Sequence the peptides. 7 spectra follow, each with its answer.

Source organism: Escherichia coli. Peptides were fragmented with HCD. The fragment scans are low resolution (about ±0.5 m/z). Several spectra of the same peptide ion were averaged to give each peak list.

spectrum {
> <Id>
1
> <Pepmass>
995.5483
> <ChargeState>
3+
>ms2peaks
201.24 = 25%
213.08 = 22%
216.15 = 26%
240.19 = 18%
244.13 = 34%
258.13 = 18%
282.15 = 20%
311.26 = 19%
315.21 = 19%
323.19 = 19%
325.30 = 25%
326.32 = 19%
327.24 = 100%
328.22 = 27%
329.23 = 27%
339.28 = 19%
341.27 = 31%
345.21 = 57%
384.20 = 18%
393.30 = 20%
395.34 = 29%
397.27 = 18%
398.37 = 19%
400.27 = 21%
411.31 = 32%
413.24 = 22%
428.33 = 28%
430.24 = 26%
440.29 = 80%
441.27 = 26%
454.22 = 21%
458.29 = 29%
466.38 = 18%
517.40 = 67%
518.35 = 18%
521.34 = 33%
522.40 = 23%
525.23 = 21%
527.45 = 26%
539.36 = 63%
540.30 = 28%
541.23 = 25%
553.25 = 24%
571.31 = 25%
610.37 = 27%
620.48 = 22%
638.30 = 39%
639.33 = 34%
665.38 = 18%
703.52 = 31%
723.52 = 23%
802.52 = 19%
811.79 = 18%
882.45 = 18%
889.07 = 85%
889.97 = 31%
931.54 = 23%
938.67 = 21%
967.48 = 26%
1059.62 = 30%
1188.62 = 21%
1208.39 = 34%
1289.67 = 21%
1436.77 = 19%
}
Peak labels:
- y4, 517.40
- y6 +AD, 703.52
- y7 +V, 802.52
- y8 +E, 931.54
- y8++, 466.38
- y9 +Q, 1059.62
- y10 +E, 1188.62
- y11 +T, 1289.67
- y12 +F, 1436.77
- y16++, 889.07
- y17++ +V, 938.67
- b3 +SGV, 244.13
- b4 +T, 345.21
- b5 +I, 458.29
- b6 +L, 571.31
- b4-H2O, 327.24
- b5-H2O, 440.29
- a3, 216.15
- b5-H2O M+1, 441.27
- y4 M+1, 518.35
First choice: SGVTILPLLSQVPGVSFTEQEVADLTKR, 0.99
Source protein: Malate dehydrogenase (mdh, P61889); Species: Escherichia coli; Residues whose order the peaks leave open: S1-V3, P7-Q11, P13-S16, A23-D24, L25-R28

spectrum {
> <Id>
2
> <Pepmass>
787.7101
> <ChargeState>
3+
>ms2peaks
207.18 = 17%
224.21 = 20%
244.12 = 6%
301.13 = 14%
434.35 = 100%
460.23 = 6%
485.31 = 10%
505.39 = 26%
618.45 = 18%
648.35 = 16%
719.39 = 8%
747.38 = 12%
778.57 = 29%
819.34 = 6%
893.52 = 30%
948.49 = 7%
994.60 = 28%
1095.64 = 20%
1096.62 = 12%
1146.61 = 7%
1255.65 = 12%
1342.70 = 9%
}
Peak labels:
- y4, 434.35
- y5 +A, 505.39
- y6 +L, 618.45
- y7 +C(cam), 778.57
- y8 +N(deam), 893.52
- y9 +T, 994.60
- y10 +T, 1095.64
- y11 +C(cam), 1255.65
- y12 +S, 1342.70
- b6, 648.35
- b7 +V, 747.38
- b9 +SN, 948.49
- a2, 207.18
- a7, 719.39
- y10 M+1, 1096.62
First choice: YAGQDIVSNASC(cam)TTN(deam)C(cam)LAPL(+6)AK, 0.99
Source protein: Glyceraldehyde-3-phosphate dehydrogenase A (gapA, P0A9B2); Species: Escherichia coli; Residues whose order the peaks leave open: Y1-I6, S8-N9, P19-K22

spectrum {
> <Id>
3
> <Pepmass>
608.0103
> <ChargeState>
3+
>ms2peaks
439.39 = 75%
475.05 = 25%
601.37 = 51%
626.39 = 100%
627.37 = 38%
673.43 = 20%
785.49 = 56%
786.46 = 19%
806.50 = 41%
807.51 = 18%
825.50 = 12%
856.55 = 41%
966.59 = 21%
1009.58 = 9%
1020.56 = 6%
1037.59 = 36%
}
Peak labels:
- y5, 601.37
- y7 +LA, 785.49
- y8 +A, 856.55
- b5, 626.39
- b9, 966.59
- b10 +A, 1037.59
- b7-H2O, 806.50
- b8-H2O++, 439.39
- b9-H2O++, 475.05
- b10-NH3, 1020.56
- a10, 1009.58
- b5 M+1, 627.37
- y7 M+1, 786.46
First choice: RIINEPTAAALAYGL(+6)DK, 0.90
Source protein: Chaperone protein DnaK (dnaK, P0A6Y8); Species: Escherichia coli; Residues whose order the peaks leave open: R1-E5, P6-A9, L11-A12, Y13-K17

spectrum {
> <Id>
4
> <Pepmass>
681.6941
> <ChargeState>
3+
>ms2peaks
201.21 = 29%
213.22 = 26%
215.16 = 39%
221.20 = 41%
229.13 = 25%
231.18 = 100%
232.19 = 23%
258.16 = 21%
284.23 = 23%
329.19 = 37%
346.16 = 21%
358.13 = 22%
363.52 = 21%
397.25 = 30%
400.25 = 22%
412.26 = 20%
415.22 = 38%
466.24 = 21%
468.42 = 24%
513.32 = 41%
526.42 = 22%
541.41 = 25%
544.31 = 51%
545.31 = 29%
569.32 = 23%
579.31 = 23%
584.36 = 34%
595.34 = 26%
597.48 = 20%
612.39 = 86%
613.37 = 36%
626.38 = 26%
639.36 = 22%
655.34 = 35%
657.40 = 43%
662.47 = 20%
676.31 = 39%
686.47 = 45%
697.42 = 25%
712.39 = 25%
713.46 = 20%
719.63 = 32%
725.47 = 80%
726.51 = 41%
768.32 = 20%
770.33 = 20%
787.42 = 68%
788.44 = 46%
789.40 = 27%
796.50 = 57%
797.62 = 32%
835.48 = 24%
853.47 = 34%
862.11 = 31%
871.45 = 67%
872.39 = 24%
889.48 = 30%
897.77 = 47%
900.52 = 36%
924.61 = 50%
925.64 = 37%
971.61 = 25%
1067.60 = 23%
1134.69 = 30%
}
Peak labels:
- y2 +LV, 231.18
- b2 +VL, 213.22
- b3 +A, 284.23
- b5 +EQ, 541.41
- b7 +AL, 725.47
- b8 +A, 796.50
- b9 +Q, 924.61
- b6-NH3, 595.34
- a7, 697.42
- b6 or b12++, 612.39
- b7 M+1, 726.51
- b8 M+1, 797.62
- b9 M+1, 925.64
First choice: VLAEQALAQPTTDELMTLV, 0.90
Source protein: Phosphoenolpyruvate-protein phosphotransferase (ptsI, P08839); Species: Escherichia coli; Residues whose order the peaks leave open: V1-L2, E4-Q5, A6-L7, P10-T17, L18-V19

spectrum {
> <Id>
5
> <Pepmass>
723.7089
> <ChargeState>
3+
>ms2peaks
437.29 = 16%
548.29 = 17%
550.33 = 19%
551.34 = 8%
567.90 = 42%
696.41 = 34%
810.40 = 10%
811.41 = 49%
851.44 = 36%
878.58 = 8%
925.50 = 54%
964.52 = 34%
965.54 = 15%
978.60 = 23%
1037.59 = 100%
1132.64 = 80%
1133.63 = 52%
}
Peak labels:
- y5, 548.29
- y8 +ESS, 851.44
- y9 +L, 964.52
- y11 +PA, 1132.64
- b9, 1037.59
- b10++ +P, 567.90
- b7 or b15++, 811.41
- y9 M+1, 965.54
- y11 M+1, 1133.63
First choice: TLC(cam)LHEGIIPALESSHALAH, 0.90
Source protein: Tryptophan synthase beta chain (trpB, P0A879); Species: Escherichia coli; Residues whose order the peaks leave open: T1-I9, E13-S15, H16-H20

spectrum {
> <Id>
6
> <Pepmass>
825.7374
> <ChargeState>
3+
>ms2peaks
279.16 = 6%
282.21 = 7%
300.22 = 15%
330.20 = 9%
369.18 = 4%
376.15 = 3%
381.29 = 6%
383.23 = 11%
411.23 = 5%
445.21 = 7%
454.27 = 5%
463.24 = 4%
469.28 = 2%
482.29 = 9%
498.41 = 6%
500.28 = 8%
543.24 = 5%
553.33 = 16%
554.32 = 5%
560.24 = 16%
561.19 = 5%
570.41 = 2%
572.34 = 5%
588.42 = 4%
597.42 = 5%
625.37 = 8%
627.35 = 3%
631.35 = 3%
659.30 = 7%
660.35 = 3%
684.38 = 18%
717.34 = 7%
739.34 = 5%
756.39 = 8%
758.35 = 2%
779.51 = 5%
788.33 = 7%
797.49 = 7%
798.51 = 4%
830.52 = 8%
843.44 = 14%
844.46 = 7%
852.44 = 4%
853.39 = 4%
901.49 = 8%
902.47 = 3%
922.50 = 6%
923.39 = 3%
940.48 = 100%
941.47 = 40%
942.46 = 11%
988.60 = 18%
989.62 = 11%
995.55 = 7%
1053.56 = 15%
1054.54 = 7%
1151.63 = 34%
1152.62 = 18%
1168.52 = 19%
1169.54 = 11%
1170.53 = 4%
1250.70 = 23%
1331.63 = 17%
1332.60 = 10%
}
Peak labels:
- y9, 1053.56
- y10 +D, 1168.52
- y11 +Y, 1331.63
- y17++, 988.60
- b3 +SIV, 300.22
- b5 +EA, 500.28
- b7 +AL, 684.38
- b8 +L, 797.49
- y10-NH3, 1151.63
- b3-H2O, 282.21
- b4-H2O, 411.23
- b5-H2O, 482.29
- b6-H2O, 553.33
- b8-H2O, 779.51
- b10-H2O, 995.55
- b6-H2O M+1, 554.32
- b8 M+1, 798.51
- y9 M+1, 1054.54
- y10-NH3 M+1, 1152.62
- y10 M+1, 1169.54
- y11 M+1, 1332.60
First choice: SIVEAALLDTMYDL(+6)PSMEDVEK, 0.90
Source protein: ATP-dependent Clp protease ATP-binding subunit ClpX (clpX, P0A6H1); Species: Escherichia coli; Residues whose order the peaks leave open: S1-V3, E4-A5, A6-L7, D9-M11, L14-K22

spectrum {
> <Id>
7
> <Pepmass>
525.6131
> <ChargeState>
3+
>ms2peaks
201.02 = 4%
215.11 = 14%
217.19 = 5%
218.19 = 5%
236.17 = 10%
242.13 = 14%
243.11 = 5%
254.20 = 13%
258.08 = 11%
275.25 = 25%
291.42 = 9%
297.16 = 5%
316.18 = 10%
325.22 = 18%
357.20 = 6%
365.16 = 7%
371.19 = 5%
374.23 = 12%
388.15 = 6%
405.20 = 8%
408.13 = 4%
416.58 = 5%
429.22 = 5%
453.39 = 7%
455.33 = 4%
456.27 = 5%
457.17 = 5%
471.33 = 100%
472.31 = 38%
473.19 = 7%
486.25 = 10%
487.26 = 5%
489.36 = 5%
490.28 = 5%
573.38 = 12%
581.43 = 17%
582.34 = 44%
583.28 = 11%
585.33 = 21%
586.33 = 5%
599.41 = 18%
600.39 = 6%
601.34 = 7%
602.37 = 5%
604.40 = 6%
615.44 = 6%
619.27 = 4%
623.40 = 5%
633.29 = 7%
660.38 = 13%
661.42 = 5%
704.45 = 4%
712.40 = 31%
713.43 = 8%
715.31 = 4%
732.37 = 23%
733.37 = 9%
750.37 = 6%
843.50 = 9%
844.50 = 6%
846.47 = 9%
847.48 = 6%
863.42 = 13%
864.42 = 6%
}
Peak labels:
- y2 +AK, 218.19
- y3 +G, 275.25
- y4 +V, 374.23
- y5 +P, 471.33
- y5++, 236.17
- y6 +Q, 599.41
- y7 +I, 712.40
- y8 +M, 843.50
- b2 +VD, 215.11
- b4 +IQ, 456.27
- b5 +E, 585.33
- b6 +F, 732.37
- b7 +M, 863.42
- b10++ +IQP, 601.34
- y3-NH3, 258.08
- y6-H2O, 581.43
- y6-NH3, 582.34
- y5 M+1, 472.31
- y6-NH3 M+1, 583.28
- b5 M+1, 586.33
- y6 M+1, 600.39
- y7 M+1, 713.43
- b6 M+1, 733.37
- b7 M+1, 864.42
First choice: VDIQEFMIQPVGAK, 0.99
Source protein: Enolase (eno, P0A6P9); Species: Escherichia coli; Residues whose order the peaks leave open: V1-D2, I3-Q4, A13-K14